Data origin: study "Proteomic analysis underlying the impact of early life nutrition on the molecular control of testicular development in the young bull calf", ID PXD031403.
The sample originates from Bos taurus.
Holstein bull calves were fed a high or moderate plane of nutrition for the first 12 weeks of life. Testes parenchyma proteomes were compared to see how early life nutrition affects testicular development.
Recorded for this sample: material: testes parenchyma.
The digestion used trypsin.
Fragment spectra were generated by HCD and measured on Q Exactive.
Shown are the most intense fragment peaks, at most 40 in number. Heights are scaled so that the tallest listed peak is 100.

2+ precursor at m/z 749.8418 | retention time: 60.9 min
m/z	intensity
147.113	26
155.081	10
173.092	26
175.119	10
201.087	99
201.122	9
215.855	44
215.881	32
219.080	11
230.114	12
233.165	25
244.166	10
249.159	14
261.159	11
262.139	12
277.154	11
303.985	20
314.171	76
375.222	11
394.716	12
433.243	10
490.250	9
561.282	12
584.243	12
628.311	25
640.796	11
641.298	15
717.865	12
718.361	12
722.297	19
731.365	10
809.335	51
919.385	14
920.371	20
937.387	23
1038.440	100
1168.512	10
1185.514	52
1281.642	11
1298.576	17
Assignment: unassigned